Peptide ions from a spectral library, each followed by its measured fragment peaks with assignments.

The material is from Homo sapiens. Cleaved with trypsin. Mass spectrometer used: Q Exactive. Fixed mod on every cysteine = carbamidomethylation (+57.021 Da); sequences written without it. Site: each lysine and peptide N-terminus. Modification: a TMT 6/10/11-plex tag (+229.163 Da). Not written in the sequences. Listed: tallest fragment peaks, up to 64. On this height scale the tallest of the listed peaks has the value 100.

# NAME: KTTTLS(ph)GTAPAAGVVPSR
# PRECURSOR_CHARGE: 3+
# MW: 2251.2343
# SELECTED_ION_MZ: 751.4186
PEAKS
110.071, 32
112.087, 7 [immonium R-NH3]
115.086, 9
136.075, 7
141.102, 21 [internal-AP-CO]
155.125, 8
169.097, 28 [internal-AP]
173.150, 15
175.119, 32 [y_1]
176.159, 8
186.153, 10
226.118, 7
230.170, 100 [tag ion]
240.134, 18 [internal-APA]
248.180, 50
297.155, 21 [internal-PAAG]
330.744, 10
338.227, 24
339.230, 26
342.177, 35 [y_3-NH3]
359.203, 25 [y_3]
368.229, 9
376.275, 16
381.268, 13
395.266, 12 [b_3^2+]
396.223, 19 [internal-PAAGV]
423.776, 11
431.791, 27
433.309, 7
436.783, 11 [b_4-H2O^2+]
445.789, 29 [b_4^2+]
458.272, 13 [y_4]
488.334, 10
495.293, 12 [internal-PAAGVV]
536.841, 26 [b_6-H3PO4^2+]
551.354, 11
557.341, 7 [y_5]
565.353, 27 [b_7-H3PO4^2+]
574.859, 8
587.428, 14 [b_1]
593.864, 17
601.877, 29
606.870, 29
614.359, 24 [y_6]
615.875, 25 [b_8-H3PO4^2+]
628.391, 8
637.398, 8
642.389, 11
642.891, 12
651.395, 27 [b_9-H3PO4^2+]
685.397, 38 [y_7]
713.090, 9
718.774, 10
719.093, 22
756.433, 30 [y_8]
799.970, 8
853.486, 79 [y_9]
863.437, 12
924.526, 13 [y_10]
999.574, 9
1000.580, 11
1082.600, 14 [y_12]
1151.615, 12 [y_13-H3PO4]
1301.778, 8 [b_9-H3PO4]
ID confidence: fairly high, 90%
Close rivals: KTTT(ph)LSGTAPAAGVVPSR, very low, 10%

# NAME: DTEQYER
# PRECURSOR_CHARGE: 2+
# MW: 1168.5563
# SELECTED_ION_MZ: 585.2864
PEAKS
110.071, 24
112.087, 16 [immonium R-NH3]
115.086, 9
116.071, 20
118.050, 8
119.049, 4
136.076, 58 [immonium Y]
154.061, 5
157.108, 5 [y_1-H2O]
158.092, 22 [y_1-NH3]
175.119, 100 [y_1]
178.102, 5
188.159, 5
203.102, 5 [internal-TE-CO]
213.087, 4 [internal-TE-H2O]
226.118, 5
227.102, 7
229.082, 10
230.170, 26 [tag ion]
231.098, 7 [internal-TE]
240.098, 8 [internal-EQ-H2O]
245.124, 10
247.108, 9
248.181, 5
252.098, 5
258.108, 5 [internal-EQ]
265.118, 7 [internal-YE-CO]
269.124, 10
273.212, 11
286.151, 4 [y_2-H2O]
287.135, 7 [y_2-NH3]
293.113, 7 [internal-YE]
304.161, 6 [y_2]
328.190, 6
345.197, 28 [b_1]
359.156, 6 [internal-TEQ]
402.219, 4
403.161, 5
418.249, 9 [a_2]
446.244, 17 [b_2]
448.242, 4
450.198, 9 [y_3-NH3]
467.225, 4 [y_3]
531.262, 5
547.291, 17 [a_3]
575.287, 60 [b_3]
577.274, 10 [y_4-H2O]
578.257, 5 [y_4-NH3]
592.313, 16
595.283, 19 [y_4]
675.350, 20 [a_4]
703.345, 62 [b_4]
705.336, 6
724.327, 5 [y_5]
781.347, 5
821.390, 6
825.372, 48 [y_6]
838.413, 12 [a_5]
842.393, 5
866.408, 11 [b_5]
940.400, 8
994.411, 7
1011.436, 31
1014.446, 16
ID confidence: high, 99%

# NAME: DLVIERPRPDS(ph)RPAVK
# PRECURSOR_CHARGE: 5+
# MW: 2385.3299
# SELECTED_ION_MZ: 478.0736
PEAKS
110.071, 7
112.087, 12 [immonium R-NH3]
115.086, 9
173.149, 7
230.170, 73 [tag ion]
248.180, 14
273.212, 13
299.061, 10
345.196, 92 [b_1]
355.069, 10
363.071, 11
376.275, 100 [y_1]
382.207, 7
403.581, 12 [b_8^3+]
405.239, 11
430.285, 28 [a_2]
434.781, 29 [y_6-H3PO4^2+]
439.227, 9
441.939, 8
443.786, 24
445.276, 16
450.352, 12
451.610, 17
458.280, 99 [b_2]
458.477, 65 [p-H3PO4^5+]
458.677, 55 [p-H3PO4^5+ isotope]
462.078, 51
462.279, 58
463.307, 10
474.274, 36 [b_10^3+]
475.344, 39 [y_2]
483.531, 11
483.780, 16
486.798, 9
488.034, 8
488.283, 10
491.626, 7
497.281, 14
517.366, 7
528.637, 8
529.306, 14
533.563, 15
534.311, 40
536.785, 10
538.817, 19
540.313, 10
540.646, 15
540.821, 16 [y_8-H3PO4^2+]
543.639, 32
546.382, 15 [y_3]
557.349, 49 [b_3]
564.005, 9
568.344, 7
572.335, 42
578.338, 14
583.856, 7
590.342, 10
596.351, 11 [b_8-NH3^2+]
625.316, 8
643.433, 36 [y_4]
658.884, 9
670.433, 9 [b_4]
799.477, 10 [b_5]
847.442, 9
ID confidence: high, 99%